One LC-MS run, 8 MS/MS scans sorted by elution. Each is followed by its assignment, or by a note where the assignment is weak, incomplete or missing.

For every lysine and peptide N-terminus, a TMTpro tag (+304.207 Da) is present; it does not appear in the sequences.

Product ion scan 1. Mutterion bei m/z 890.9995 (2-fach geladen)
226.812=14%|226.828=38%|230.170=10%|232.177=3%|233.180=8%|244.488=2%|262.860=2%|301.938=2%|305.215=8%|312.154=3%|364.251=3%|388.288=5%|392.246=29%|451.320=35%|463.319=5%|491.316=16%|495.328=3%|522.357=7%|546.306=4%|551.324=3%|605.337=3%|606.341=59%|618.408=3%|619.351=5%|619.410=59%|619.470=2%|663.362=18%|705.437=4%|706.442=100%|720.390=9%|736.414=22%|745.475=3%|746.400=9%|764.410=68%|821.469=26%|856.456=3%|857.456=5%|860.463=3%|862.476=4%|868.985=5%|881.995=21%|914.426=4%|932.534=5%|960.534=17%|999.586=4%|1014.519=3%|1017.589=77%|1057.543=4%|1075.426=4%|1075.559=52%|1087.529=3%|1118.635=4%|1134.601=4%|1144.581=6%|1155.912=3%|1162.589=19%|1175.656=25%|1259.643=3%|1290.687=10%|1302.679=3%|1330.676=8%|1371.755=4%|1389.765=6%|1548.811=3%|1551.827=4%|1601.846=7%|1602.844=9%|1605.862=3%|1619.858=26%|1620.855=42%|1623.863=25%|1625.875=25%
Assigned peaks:
mz,ion
305.215,cleaved tag
312.154,internal PVD
364.251,a(1)
392.246,b(1)
451.320,y(1)
463.319,a(2)
491.316,b(2)
522.357,y(2)
606.341,b(3)
619.410,y(3)
663.362,b(4)
706.442,y(4)
736.414,a(5)
746.400,b(5)-H2O
764.410,b(5)
821.469,y(5)
881.995,p-H2O²⁺
932.534,a(7)
960.534,b(7)
999.586,y(7)-H2O
1017.589,y(7)
1057.543,b(8)-H2O
1075.559,b(8)
1118.635,y(8)
1134.601,a(9)
1144.581,b(9)-H2O
1162.589,b(9)
1175.656,y(9)
1259.643,b(10)
1290.687,y(10)
1302.679,a(11)
1330.676,b(11)
1371.755,y(11)-H2O
1389.765,y(11)
Likeliest peptide: SVDGTPVDSPAK
Confidence in the match: near certain
Formula: C65[13C]14H131N15[15N]4O26 | Precursor error: -1.1 ppm | Bonds covered: 10 of 11 | Species: Bdellovibrio bacteriovorus | Measured neutral mass: 1779.984 Da

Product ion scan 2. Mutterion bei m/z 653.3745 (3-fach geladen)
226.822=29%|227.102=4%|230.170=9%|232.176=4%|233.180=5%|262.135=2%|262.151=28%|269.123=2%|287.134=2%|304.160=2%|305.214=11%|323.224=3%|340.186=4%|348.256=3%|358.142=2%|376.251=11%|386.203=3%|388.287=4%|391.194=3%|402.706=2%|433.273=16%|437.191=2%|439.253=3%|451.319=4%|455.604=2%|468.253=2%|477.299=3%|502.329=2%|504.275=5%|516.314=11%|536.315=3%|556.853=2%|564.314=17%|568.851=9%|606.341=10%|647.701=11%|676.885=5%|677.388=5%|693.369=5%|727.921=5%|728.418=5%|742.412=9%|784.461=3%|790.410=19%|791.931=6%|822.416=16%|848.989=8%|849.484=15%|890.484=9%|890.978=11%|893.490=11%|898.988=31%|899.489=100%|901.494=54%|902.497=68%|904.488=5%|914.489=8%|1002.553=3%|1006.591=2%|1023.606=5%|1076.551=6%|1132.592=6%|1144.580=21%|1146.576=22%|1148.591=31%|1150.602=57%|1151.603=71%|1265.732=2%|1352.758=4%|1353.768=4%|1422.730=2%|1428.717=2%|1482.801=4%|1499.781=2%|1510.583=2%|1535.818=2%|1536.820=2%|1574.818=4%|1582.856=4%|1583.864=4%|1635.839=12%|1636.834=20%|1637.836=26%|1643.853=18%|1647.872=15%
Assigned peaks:
mz,ion
262.151,y(2)
305.214,cleaved tag
348.256,a(1)
376.251,b(1)
391.194,y(3)
477.299,b(2)
504.275,y(4)
568.851,y(7)²⁺
606.341,b(3)
647.701,p-NH3³⁺
676.885,y(9)²⁺
677.388,y(9)²⁺ iso1
693.369,b(4)
727.921,b(8)²⁺
728.418,b(8)²⁺ iso1
784.461,b(9)²⁺
791.931,y(11)²⁺
822.416,b(5)
848.989,b(10)²⁺
849.484,b(10)²⁺ iso1
1006.591,y(6)-NH3
1023.606,y(6)
1265.732,y(8)
1352.758,y(9)
1353.768,y(9) iso1
1582.856,y(11)
1583.864,y(11) iso1
Likeliest peptide: ATESEISKLESR
Confidence in the match: very likely
Formula: C71[13C]14H146N18[15N]4O29 | Precursor error: +2.0 ppm | Bonds covered: 9 of 11 | Species: Bdellovibrio bacteriovorus | Measured neutral mass: 1957.102 Da

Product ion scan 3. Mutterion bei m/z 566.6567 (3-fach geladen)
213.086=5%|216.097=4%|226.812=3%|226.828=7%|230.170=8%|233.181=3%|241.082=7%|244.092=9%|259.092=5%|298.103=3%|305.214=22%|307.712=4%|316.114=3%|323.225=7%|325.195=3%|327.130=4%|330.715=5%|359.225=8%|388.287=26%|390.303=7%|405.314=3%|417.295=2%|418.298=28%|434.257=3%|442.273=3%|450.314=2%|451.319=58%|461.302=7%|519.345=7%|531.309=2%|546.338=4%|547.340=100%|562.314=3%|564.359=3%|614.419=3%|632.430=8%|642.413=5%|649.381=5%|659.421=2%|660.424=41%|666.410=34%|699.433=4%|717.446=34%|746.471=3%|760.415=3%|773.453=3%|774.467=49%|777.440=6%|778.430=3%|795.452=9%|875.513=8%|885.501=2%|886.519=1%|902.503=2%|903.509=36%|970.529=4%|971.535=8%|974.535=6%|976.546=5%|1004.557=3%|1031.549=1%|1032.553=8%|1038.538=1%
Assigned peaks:
mz,ion
216.097,internal TN
241.082,internal EE-H2O
244.092,internal GGE
259.092,internal EE
298.103,internal GEE-H2O
305.214,cleaved tag
316.114,internal GEE
325.195,y(3)-NH3²⁺
390.303,a(1)
418.298,b(1)
451.319,y(1)
519.345,a(2)
547.340,b(2)
632.430,a(3)
642.413,b(3)-H2O
649.381,y(3)-NH3
660.424,b(3)
666.410,y(3)
699.433,b(4)-H2O
717.446,b(4)
746.471,a(5)
774.467,b(5)
777.440,y(4)-H2O
778.430,y(4)-NH3
795.452,y(4)
875.513,a(6)
885.501,b(6)-H2O
903.509,b(6)
1004.557,a(7)
1032.553,b(7)
1038.538,y(7)
Likeliest peptide: LEIGGEETNK
Confidence in the match: near certain
Formula: C61[13C]14H126N14[15N]4O25 | Precursor error: -0.6 ppm | Bonds covered: 8 of 9 | Species: Bdellovibrio bacteriovorus | Measured neutral mass: 1696.948 Da

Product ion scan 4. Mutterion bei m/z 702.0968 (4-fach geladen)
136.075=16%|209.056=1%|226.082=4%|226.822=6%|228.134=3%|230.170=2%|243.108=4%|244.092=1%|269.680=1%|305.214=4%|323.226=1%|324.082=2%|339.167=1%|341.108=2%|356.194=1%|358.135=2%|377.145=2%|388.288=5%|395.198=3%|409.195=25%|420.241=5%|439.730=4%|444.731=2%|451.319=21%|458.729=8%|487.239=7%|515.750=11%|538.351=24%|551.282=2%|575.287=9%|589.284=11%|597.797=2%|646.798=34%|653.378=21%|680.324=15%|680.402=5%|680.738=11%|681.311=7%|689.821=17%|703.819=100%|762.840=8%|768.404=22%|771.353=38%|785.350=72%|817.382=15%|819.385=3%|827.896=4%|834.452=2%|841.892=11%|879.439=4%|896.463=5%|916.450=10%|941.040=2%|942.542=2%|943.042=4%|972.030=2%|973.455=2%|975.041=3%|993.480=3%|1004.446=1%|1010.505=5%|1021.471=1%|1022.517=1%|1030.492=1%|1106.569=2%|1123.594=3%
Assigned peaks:
mz,ion
269.680,y(2)²⁺
305.214,cleaved tag
356.194,internal LNQ
358.135,internal NQD
377.145,internal FDN
420.241,b(1)
439.730,y(5)-H2O²⁺
451.319,y(1)
538.351,y(2)
653.378,y(3)
768.404,y(4)
785.350,b(11)²⁺
841.892,b(12)²⁺
879.439,y(5)-NH3
896.463,y(5)
993.480,y(6)-NH3
1010.505,y(6)
1106.569,y(7)-NH3
1123.594,y(7)
Likeliest peptide: DM[Oxidation]EHVGGFDNFILNQDDSK
Confidence in the match: likely
Lower-ranked matches: DMEH[Oxidation]VGGFDNFILNQDDSK, long shot
Species: Bdellovibrio bacteriovorus | Measured neutral mass: 2804.358 Da

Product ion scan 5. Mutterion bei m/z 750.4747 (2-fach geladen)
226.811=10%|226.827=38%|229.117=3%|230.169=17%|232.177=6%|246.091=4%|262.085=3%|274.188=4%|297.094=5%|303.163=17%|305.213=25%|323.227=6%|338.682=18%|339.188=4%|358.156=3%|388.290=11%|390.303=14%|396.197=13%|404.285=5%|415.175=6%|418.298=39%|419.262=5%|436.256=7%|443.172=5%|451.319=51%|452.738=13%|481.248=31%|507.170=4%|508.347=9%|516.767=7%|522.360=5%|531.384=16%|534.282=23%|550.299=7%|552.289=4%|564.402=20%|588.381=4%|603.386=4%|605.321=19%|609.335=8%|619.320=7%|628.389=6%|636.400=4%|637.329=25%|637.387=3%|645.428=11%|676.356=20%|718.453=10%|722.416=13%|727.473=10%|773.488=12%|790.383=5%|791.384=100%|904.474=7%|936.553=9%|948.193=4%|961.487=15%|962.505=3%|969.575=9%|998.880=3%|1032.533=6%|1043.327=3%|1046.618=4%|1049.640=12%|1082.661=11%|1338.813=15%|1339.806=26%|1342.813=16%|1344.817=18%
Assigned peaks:
mz,ion
390.303,a(1)
418.298,b(1)
451.319,y(1)
531.384,b(2)
564.402,y(2)
645.428,b(3)
727.473,y(3)
773.488,b(4)
936.553,b(5)
969.575,y(5)
1049.640,b(6)
1082.661,y(6)
Likeliest peptide: LINQYLK
Confidence in the match: near certain
Formula: C58[13C]14H120N12[15N]4O17 | Precursor error: -1.3 ppm | Bonds covered: 6 of 6 | Species: Bdellovibrio bacteriovorus | Measured neutral mass: 1498.935 Da

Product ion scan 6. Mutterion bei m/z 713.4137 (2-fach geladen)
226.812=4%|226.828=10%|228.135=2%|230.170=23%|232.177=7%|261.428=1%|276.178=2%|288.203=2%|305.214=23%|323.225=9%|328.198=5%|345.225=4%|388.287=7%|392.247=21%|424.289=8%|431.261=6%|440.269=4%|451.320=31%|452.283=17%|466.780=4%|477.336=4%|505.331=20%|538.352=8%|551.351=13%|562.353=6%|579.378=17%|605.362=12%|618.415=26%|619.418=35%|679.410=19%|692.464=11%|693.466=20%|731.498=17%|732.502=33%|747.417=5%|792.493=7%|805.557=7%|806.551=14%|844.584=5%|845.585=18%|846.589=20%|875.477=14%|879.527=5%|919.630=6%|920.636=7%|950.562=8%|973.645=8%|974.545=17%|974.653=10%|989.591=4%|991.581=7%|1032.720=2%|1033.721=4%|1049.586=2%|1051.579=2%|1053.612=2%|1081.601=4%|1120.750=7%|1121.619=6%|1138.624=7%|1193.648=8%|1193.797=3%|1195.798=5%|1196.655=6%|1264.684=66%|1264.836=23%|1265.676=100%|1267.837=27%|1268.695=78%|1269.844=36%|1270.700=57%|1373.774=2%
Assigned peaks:
mz,ion
288.203,y(2)
305.214,cleaved tag
328.198,y(3)-NH3
345.225,y(3)
424.289,a(1)
452.283,b(1)
551.351,b(2)
679.410,b(3)
747.417,y(7)
792.493,b(4)
875.477,y(8)
879.527,b(5)
950.562,b(6)
974.545,y(9)
1053.612,a(7)
1081.601,b(7)
1138.624,b(8)
Likeliest peptide: FVQISAMGLR
Confidence in the match: very likely
Formula: C58[13C]7H109N15[15N]2O16S | Precursor error: -0.4 ppm | Bonds covered: 8 of 9 | Species: Bdellovibrio bacteriovorus | Measured neutral mass: 1424.813 Da
Further peaks fit a co-eluting peptide: SLLLLQK, charge 2, m/z 711.98; its peaks: y(1) 451.320, b(2) 505.331, y(2) 579.378, b(3) 618.415, y(3) 692.464, b(4) 731.498, b(5) 844.584

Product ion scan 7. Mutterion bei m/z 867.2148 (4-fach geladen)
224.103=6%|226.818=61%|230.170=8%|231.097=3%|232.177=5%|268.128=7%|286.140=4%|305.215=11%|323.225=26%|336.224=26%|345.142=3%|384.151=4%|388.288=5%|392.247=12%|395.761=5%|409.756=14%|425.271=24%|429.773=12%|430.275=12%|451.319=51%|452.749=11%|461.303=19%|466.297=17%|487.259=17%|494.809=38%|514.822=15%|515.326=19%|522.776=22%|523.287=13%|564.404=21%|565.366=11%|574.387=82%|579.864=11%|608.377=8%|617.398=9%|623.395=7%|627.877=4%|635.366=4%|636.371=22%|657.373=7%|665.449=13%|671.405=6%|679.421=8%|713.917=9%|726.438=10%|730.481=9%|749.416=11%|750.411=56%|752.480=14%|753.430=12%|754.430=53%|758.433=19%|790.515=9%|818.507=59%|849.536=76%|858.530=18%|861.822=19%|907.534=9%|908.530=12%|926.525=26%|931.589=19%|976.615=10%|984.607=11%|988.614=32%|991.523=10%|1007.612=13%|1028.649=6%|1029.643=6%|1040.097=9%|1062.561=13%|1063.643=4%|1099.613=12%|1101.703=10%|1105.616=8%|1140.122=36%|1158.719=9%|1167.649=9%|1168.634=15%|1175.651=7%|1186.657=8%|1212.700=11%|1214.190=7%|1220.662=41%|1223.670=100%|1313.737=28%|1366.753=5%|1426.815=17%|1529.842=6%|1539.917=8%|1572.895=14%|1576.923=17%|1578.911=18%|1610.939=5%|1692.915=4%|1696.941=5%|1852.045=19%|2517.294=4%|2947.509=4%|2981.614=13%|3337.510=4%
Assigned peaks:
mz,ion
268.128,internal TPS-H2O
286.140,internal TPS
305.215,cleaved tag
345.142,internal ETN
425.271,y(5)²⁺
451.319,y(1)
461.303,b(2)
564.404,y(2)
574.387,b(3)
665.449,y(3)
752.480,y(4)
790.515,a(5)
818.507,b(5)
849.536,y(5)
931.589,b(6)
988.614,b(7)
1007.612,y(7)
1101.703,b(8)
1158.719,b(9)
1220.662,y(9)-NH3
Likeliest peptide: GVLPFLGLGGGYTGYETNGATEGTPSTIK
Confidence in the match: very likely
Formula: C144[13C]14H247N33[15N]4O49 | Precursor error: -0.7 ppm | Bonds covered: 13 of 28 | Species: Bdellovibrio bacteriovorus | Measured neutral mass: 3464.830 Da

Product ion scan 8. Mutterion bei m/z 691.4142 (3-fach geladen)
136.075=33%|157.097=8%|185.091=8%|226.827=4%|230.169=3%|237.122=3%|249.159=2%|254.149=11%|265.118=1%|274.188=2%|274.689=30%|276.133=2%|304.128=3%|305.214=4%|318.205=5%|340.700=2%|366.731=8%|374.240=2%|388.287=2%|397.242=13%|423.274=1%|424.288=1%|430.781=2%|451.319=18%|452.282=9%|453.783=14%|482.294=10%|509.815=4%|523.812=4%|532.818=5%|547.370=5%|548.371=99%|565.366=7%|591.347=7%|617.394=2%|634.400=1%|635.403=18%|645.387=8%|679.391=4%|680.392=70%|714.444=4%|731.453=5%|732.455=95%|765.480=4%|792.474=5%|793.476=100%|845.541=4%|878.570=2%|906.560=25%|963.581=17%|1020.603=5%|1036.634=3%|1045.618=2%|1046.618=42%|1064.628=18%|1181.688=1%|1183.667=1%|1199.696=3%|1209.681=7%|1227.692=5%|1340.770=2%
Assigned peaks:
mz,ion
136.075,Imm-Y
157.097,internal PS-CO
185.091,internal PS
237.122,internal TY-CO
265.118,internal TY
274.689,y(2)²⁺
305.214,cleaved tag
318.205,y(3)²⁺
366.731,y(4)²⁺
423.274,y(5)²⁺
424.288,a(1)
451.319,y(1)
452.282,b(1)
548.371,y(2)
565.366,b(2)
617.394,y(3)-H2O
635.403,y(3)
680.392,b(3)
714.444,y(4)-H2O
732.455,y(4)
765.480,a(4)
793.476,b(4)
845.541,y(5)
878.570,a(5)
906.560,b(5)
963.581,b(6)
1036.634,a(7)
1046.618,b(7)-H2O
1064.628,b(7)
1199.696,a(8)
1209.681,b(8)-H2O
1227.692,b(8)
1340.770,b(9)
Likeliest peptide: FLDILGTYIPSPK
Confidence in the match: near certain
Formula: C87[13C]14H160N16[15N]4O25 | Precursor error: -0.3 ppm | Bonds covered: 12 of 12 | Species: Bdellovibrio bacteriovorus | Measured neutral mass: 2071.221 Da

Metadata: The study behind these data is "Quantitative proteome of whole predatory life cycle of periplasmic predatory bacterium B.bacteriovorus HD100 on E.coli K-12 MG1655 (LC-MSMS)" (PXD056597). Derived from Bdellovibrio bacteriovorus HD100. Recorded for this sample: strain: HD100 and K-12 MG1655; material: cell pellet; genotype: wild type; medium: Ca/HEPES buffer. Enzymatic digestion was performed using trypsin. What were the spectra measured on? Orbitrap Fusion Lumos.